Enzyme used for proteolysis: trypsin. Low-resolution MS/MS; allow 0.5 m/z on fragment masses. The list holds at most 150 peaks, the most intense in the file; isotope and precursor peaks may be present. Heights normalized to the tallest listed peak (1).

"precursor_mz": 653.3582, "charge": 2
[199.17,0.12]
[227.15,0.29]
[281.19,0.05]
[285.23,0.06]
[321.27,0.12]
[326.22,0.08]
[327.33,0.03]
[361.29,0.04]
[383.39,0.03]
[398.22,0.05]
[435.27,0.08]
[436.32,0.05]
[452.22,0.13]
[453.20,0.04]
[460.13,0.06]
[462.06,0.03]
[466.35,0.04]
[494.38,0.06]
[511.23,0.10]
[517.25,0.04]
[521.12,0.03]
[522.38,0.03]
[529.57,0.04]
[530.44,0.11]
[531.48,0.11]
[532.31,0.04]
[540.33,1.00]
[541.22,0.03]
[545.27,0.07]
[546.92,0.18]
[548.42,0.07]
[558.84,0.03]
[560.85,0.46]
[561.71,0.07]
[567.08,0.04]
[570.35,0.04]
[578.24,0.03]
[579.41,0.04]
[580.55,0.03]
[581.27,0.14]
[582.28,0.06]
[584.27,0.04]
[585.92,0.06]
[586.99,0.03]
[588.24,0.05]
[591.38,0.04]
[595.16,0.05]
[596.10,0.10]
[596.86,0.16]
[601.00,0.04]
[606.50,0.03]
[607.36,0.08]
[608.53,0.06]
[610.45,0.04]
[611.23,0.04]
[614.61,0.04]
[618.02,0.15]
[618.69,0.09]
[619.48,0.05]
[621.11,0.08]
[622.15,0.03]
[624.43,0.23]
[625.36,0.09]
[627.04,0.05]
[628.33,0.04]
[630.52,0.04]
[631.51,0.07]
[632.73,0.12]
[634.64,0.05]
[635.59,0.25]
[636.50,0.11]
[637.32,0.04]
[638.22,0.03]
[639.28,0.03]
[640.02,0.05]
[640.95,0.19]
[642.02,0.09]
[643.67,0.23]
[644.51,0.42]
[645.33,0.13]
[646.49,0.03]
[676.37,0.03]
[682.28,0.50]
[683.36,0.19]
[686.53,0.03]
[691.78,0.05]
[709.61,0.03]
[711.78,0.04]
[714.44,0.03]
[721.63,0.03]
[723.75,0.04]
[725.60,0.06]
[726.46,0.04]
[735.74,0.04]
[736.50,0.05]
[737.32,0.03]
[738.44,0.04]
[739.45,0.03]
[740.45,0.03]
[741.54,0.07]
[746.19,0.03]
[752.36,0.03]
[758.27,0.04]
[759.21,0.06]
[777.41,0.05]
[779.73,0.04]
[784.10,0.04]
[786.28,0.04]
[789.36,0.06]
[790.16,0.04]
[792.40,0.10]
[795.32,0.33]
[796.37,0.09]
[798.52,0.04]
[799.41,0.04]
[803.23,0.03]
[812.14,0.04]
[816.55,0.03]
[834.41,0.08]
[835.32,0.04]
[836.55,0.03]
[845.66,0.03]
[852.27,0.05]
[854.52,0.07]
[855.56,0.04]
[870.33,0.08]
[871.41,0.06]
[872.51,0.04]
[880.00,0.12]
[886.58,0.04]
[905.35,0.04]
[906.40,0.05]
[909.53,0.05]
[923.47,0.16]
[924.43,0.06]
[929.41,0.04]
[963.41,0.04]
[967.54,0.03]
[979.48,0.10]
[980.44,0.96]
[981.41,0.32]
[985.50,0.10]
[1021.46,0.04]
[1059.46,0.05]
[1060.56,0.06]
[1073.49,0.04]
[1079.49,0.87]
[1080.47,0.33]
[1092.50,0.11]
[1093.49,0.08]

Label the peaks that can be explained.
321.27 y3 +SSK
452.22 y4 +M
581.27 y5 +E
682.28 y6 +T
795.32 y7 +I
923.47 y8 +Q
980.44 y9 +G
1079.49 y10 +V
540.33 y10++
596.86 y11++ +L
227.15 b2 +LL
326.22 b3 +V
511.23 b5 +GQ
624.43 b6 +I
854.52 b8 +TE
985.50 b9 +M
435.27 y4-NH3
777.41 y7-H2O
906.40 y8-NH3
963.41 y9-NH3
494.38 b5-NH3
607.36 b6-NH3
967.54 b9-H2O
199.17 a2
644.51 prec-H2O++
453.20 y4 M+1
582.28 y5 M+1
625.36 b6 M+1
683.36 y6 M+1
796.37 y7 M+1
855.56 b8 M+1
924.43 y8 M+1
981.41 y9 M+1
1080.47 y10 M+1

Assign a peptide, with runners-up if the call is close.
LLVGQITEMSSK (very high)

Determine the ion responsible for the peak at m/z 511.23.
Peak at m/z 511.23, assigned b5: the first 5 residues (LLVGQ), charge 1+.